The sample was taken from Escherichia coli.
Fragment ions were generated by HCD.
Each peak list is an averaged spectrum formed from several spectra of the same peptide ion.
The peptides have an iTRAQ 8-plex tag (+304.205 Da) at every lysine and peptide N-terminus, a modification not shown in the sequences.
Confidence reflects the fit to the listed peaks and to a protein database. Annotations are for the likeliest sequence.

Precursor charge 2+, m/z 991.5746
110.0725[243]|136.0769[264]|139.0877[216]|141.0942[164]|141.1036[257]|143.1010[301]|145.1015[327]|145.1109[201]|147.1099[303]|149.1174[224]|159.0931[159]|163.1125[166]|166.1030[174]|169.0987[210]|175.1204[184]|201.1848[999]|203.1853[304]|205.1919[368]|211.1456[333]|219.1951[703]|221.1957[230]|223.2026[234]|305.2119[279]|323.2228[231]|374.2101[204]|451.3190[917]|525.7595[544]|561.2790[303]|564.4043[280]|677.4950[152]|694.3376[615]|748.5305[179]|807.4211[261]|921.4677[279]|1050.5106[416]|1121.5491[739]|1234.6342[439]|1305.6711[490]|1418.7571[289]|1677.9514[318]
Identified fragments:
  136.08 imm Y
  305.21 tag ion
  451.32 y1
  564.40 y2
  677.50 y3
  694.34 b3
  748.53 y4
  807.42 b4
  921.47 b5
  1050.51 b6
  1121.55 b7
  1234.63 b8
  1305.67 b9
  1418.76 b10
Candidate: Q(-17.03)YDINEAIALLK
Certainty: 99%
Modified residues: cyclisation to pyroglutamate on Q1; Molecular formula: C77[13C]14H148N20[15N]2O26; Monoisotopic mass: 1981.1346 Da; Intensity explained: 41%